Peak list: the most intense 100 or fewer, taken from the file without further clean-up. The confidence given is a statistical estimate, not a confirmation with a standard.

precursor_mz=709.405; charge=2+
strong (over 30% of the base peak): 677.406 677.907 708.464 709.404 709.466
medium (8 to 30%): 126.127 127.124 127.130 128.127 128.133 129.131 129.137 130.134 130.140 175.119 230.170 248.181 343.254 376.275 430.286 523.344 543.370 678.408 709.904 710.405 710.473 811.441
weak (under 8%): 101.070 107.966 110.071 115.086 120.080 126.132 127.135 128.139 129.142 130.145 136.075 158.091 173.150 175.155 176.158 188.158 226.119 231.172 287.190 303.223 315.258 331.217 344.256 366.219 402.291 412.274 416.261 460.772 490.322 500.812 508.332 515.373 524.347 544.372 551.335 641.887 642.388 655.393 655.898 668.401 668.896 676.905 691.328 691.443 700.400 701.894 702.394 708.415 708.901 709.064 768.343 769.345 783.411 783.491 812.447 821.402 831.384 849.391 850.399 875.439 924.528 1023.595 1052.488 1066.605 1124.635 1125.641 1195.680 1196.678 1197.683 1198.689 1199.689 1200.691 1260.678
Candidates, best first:
- [TMT6plex]-TVLPM[Oxidation]NTQIR (almost certain)
Mods: a TMT 6/10/11-plex tag on the N-terminus and oxidation on M5 | Molecular formula: C58[13C]4H109N16[15N]O18S | Matched intensity: 65% | Cleavages seen: 5 of 9 | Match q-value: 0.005 | Order not shown by the fragments: P4-T7, Q8-I9
Explained peaks:
101.070	imm. Q
126.127	reporter
126.132	reporter
127.124	reporter
127.130	reporter
127.135	reporter
128.127	reporter
128.133	reporter
128.139	reporter
129.131	reporter
129.137	reporter
129.142	reporter
130.134	reporter
130.140	reporter
130.145	reporter
158.091	y1-NH3
175.119	y1
230.170	whole tag
231.172	whole tag M+1
303.223	a1
331.217	b1
402.291	a2
412.274	b2-H2O
416.261	y3
430.286	b2
515.373	a3
543.370	b3
544.372	b3 M+1
677.406	parent-CH4SO(2+)
677.907	parent-CH4SO(2+) M+1
678.408	parent-CH4SO(2+) M+2
700.400	parent-H2O(2+)
709.404	parent(2+)
709.904	parent(2+) M+1
710.405	parent(2+) M+2
811.441	y7-CH4SO
812.447	y7-CH4SO M+1
875.439	y7
924.528	y8-CH4SO
1023.595	y9-CH4SO
1066.605	b8-CH4SO

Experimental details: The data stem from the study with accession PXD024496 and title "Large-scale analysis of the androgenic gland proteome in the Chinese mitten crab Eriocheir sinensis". The specimen is from Eriocheir sinensis. Androgenic glands ground in liquid nitrogen, sonicated in lysis buffer, proteins digested; peptides likely fractionated and analysed by LC-MS/MS on a Q Exactive HF. The sample: material: androgenic gland. Digested with trypsin. MS/MS on Q Exactive HF, fragmentation by HCD.